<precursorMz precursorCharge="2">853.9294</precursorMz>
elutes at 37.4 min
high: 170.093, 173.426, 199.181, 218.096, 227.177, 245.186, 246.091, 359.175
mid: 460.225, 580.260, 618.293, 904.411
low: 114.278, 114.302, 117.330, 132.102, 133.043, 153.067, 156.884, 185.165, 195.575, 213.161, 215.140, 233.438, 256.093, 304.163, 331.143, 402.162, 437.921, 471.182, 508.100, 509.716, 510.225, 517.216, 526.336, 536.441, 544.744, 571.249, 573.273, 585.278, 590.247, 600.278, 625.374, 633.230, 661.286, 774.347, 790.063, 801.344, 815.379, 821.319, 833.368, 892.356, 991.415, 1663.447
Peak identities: y1 132.102, y2 245.186, b2 246.091, b3 359.175, b4 460.225, b6 618.293, b9 904.411, y2-H2O 227.177, b6-H2O 600.278, b8-H2O 815.379, a2 218.096, int(VL-CO) 185.165, int(VL) 213.161, int(IT) 215.140, int(C(cam)AV) 331.143, int(SQAD) 402.162, imm(C(cam)) 133.043
Ranking:
1. NMITGTSQADC(cam)AVLII, probability 0.99
Chemical formula: C71H123N19O25S2
Explained intensity: 56%
Backbone bonds with an ion: 7 of 15
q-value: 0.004
Cleavage: one end was not made by the enzyme

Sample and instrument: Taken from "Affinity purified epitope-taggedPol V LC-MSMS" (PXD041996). The sample comes from Arabidopsis thaliana. The sample: strain: T87 cell line; material: cultured cells; genotype: stably expressing 3xFLAG-10xHis-NRPE1 and GFP; extract: anti-FLAG affinity purified Pol V complex; medium: JPL3 medium. Enzymatic digestion was performed using trypsin. Peptides were fragmented with HCD and the spectra were recorded on Q Exactive.